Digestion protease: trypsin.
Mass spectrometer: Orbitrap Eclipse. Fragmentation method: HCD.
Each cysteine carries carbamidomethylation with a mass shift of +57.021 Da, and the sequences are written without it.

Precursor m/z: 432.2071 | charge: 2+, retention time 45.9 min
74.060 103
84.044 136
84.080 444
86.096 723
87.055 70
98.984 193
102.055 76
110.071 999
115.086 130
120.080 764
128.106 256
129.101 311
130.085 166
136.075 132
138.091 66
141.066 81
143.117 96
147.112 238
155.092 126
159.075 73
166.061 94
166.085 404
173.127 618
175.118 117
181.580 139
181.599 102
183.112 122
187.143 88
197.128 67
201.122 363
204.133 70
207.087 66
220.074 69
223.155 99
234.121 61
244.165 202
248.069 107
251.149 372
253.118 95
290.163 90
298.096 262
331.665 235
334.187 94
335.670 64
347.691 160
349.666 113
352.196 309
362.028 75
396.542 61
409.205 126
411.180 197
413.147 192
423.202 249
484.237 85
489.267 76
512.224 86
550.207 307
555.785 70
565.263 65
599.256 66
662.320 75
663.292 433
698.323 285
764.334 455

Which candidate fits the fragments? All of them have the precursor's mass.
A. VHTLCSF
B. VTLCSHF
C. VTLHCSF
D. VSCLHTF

Answer: C (VTLHCSF). The b and y ions that match come to 6 for A, 7 for B, 9 for C and 4 for D.

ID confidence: very strong
Peak labels: y1 +F 166.09, y2 +S 253.12, y3 +C 413.15, y4 +H 550.21, y5 +L 663.29, y6 +T 764.33, b2 +VT 201.12, b6 698.32, b6++ 349.67, b2-H2O 183.11, a2 173.13, p-H2O++ 423.20, int. CS-CO 220.07, int. LH-CO 223.16, int. CS 248.07, int. LH 251.15, int. HC 298.10, int. TLH-H2O 334.19, int. TLH 352.20, int. LHC 411.18, int. TLHC 512.22, imm. T 74.06, imm. L/I 86.10, imm. H 110.07, imm. F 120.08